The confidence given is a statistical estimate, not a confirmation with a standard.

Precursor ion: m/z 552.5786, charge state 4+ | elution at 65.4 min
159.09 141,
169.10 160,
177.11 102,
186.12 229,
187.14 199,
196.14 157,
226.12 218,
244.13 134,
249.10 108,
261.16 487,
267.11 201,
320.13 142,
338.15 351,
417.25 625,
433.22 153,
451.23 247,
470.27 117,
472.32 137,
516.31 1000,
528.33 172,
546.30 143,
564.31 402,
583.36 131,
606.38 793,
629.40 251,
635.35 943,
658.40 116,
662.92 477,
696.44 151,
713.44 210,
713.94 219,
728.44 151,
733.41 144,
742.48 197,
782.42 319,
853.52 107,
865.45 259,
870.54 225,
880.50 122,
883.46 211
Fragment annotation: 261.16 is y2 +NK | 417.25 is y4 +GV | 516.31 is y5 +V | 629.40 is y6 +I | 742.48 is y7 +L | 870.54 is y8 +Q | 528.33 is y9^2 +K[Carbamidomethyl] | 606.38 is y11^2 +GV | 662.92 is y12^2 +L | 713.44 is y13^2 +T | 267.11 is b2 +EH | 338.15 is b3 +A | 451.23 is b4 +L | 226.12 is b4^2 | 564.31 is b5 +L | 635.35 is b6 +A | 782.42 is b7 +F | 883.46 is b8 +T | 733.41 is b13^2 | 244.13 is y2-NH3 | 249.10 is b2-H2O | 320.13 is b3-H2O | 433.22 is b4-H2O | 546.30 is b5-H2O | 865.45 is b8-H2O | 470.27 is internal GVK[Carbamidomethyl]Q | 713.94 is y13^2 13C
Matches:
  EHALLAFTLGVK[Carbamidomethyl]QLIVGVNK (favoured)

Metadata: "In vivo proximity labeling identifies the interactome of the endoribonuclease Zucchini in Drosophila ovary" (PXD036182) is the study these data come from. The biological material was derived from Drosophila melanogaster. Recorded for this sample: material: ovary; extract: streptavidin-enriched biotinylated peptides. Digestion enzyme: trypsin. Recorded with HCD fragmentation (instrument: Orbitrap Eclipse).